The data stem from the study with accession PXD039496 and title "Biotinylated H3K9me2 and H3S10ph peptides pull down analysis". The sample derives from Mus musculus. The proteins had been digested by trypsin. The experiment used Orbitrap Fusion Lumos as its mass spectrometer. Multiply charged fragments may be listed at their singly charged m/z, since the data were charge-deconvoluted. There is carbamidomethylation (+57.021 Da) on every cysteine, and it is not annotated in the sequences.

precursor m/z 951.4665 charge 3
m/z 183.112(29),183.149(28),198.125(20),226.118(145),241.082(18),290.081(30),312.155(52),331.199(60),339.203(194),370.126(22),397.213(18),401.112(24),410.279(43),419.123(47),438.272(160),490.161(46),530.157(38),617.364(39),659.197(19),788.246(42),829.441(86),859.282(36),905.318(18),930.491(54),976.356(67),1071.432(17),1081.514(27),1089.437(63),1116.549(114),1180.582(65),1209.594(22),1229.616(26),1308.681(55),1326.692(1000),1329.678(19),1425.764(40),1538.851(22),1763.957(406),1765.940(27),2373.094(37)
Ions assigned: no ion series assigned
Peptide call: unassigned
Observed mass: 2851.378 Da